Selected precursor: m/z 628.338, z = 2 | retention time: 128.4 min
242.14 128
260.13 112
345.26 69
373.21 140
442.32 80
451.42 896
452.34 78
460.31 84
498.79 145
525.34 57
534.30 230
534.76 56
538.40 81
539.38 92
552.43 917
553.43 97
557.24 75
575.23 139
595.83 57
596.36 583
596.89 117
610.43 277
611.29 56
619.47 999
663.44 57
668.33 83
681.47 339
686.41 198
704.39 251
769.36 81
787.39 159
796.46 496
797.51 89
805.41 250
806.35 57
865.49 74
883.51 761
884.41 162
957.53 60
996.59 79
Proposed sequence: TSALSDETK[TMTpro]
P(correct): 99%
Mods: a TMTpro tag on K9
Chemical formula: C46[13C]7H91N11[15N]2O21
Monoisotopic mass: 1254.6628 Da
Matched intensity: 82%
Cleavages seen: 6 of 8
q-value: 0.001
Precursor neutral mass: 1254.661 Da
Residues whose order the peaks leave open: T1-A3
Peak labels:
242.14 128 b3-H2O
260.13 112 b3
345.26 69 a4
373.21 140 b4
442.32 80 b5-H2O or y5^2+
451.42 896 y1
452.34 78 y1 M+1
460.31 84 b5
498.79 145 y6^2+
525.34 57 y7-H2O^2+
534.30 230 y7^2+ or y2-H2O
534.76 56 ?
538.40 81 ?
539.38 92 ?
552.43 917 y2
553.43 97 y2 M+1
557.24 75 b6-H2O
575.23 139 b6
595.83 57 ?
596.36 583 ?
596.89 117 ?
610.43 277 ?
611.29 56 ?
619.47 999 precursor-H2O^2+
663.44 57 y3-H2O
668.33 83 ?
681.47 339 y3
686.41 198 b7-H2O
704.39 251 b7
769.36 81 ?
787.39 159 b8-H2O
796.46 496 y4
797.51 89 y4 M+1
805.41 250 b8
806.35 57 b8 M+1
865.49 74 y5-H2O
883.51 761 y5
884.41 162 y5 M+1
957.53 60 ?
996.59 79 y6

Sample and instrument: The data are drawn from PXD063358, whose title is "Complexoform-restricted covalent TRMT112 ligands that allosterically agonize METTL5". The sample analysed here came from Homo sapiens. Recorded for this sample: strain: Ramos; material: cells; extract: streptavidin enrichment of probe-labelled proteins (protein-directed ABPP); method: TMT multiplex, MS3, Orbitrap; multiplexed conditions: DMSO or competitors FWG-1A, FWG-1B, FWG-2A, FWG-2B (50 µM, 3 h) followed by alkyne probes FWG-3A, FWG-3B, FWG-4A, FWG-4B (10 µM, 1 h); fraction: 02. The sample was digested using trypsin. Fragmented by CID. MS2 resolution: low (0.5 m/z tolerance).